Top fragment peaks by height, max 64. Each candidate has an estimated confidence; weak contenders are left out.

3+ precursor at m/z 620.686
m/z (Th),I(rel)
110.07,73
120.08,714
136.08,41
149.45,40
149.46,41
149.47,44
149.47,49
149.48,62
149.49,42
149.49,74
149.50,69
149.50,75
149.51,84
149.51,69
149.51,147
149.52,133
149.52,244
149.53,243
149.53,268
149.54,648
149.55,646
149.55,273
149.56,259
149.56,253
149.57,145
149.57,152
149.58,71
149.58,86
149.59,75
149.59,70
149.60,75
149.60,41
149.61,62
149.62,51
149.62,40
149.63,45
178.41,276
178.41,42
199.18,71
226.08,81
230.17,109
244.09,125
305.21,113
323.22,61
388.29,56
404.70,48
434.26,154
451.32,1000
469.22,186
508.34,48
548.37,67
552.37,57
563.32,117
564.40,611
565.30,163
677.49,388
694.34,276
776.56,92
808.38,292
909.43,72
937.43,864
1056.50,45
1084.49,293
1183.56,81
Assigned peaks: y1 (451.32), b5 (937.43), imm(F) (120.08), y2 (564.40), y3 (677.49), b6 (1084.49), b4 (808.38), b3 (694.34), b2 (565.30), b1 (434.26), int. EN (244.09), tag ion (305.21), y4 (776.56), int. EN-H2O (226.08), b7 (1183.56), a5 (909.43), a6 (1056.50)
Proposed sequence: (tmtpro)-EMENEFVLIK(tmtpro)
Certainty: 99%
Modified residues: a TMTpro tag on the N-terminus and a TMTpro tag on K10 | Calculated monoisotopic mass: 1859.0360 Da | Matched intensity: 48% | Bond coverage: 9 of 9 | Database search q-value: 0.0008 | Neutral mass: 1859.036 Da | Stretches of unproven order: none

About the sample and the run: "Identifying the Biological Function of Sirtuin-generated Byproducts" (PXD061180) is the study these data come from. Origin (species): Homo sapiens. The sample was digested using trypsin. Recorded with HCD fragmentation (instrument: Orbitrap Fusion Lumos).